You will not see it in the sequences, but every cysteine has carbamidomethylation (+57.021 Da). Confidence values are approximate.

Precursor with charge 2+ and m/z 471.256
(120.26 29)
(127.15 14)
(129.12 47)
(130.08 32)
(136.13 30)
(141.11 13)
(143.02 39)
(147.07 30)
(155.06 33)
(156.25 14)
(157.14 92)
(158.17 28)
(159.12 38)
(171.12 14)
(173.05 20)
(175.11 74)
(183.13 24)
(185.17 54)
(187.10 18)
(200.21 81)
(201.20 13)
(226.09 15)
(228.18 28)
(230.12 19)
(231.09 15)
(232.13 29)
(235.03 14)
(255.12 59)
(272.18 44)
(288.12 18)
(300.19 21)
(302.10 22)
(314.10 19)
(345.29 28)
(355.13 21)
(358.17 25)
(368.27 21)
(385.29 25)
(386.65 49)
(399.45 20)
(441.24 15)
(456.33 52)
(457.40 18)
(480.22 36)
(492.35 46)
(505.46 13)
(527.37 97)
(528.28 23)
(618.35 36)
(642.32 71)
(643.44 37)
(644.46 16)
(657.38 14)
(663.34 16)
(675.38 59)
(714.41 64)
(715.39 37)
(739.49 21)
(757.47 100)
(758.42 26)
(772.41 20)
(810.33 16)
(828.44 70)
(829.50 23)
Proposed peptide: LADDAALPR
Assignment confidence: secure
Modifications: none; Elemental formula: C40H68N12O14; Calculated mass: 940.4978 Da; Backbone bonds with an ion: 7 of 8; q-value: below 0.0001; Protein's organism: Mycolicibacterium smegmatis; Order taken from the database: L7-P8
Peak annotations: [(157.14, "a_2+ or y_1-H2O+"), (175.11, "y_1+"), (185.17, "b_2+"), (272.18, "y_2+ or a_3+"), (300.19, "b_3+"), (368.27, "y_3-NH3+"), (385.29, "y_3+"), (456.33, "y_4+"), (457.40, "y_4+ iso1"), (527.37, "y_5+"), (528.28, "y_5+ iso1"), (642.32, "y_6+"), (643.44, "y_6+ iso1"), (757.47, "y_7+"), (758.42, "y_7+ iso1"), (828.44, "y_8+"), (829.50, "y_8+ iso1")]

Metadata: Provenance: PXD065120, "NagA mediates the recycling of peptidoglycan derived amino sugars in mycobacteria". Organism(s): Mycolicibacterium smegmatis. Sample details: material: whole cells; medium: Middlebrook 7H9; time: mid-exponential phase (OD600 0.8); genotype: wild type. The sample was digested using trypsin. Spectrometer: Orbitrap Fusion. Expect fragment mass errors of up to 0.5 m/z.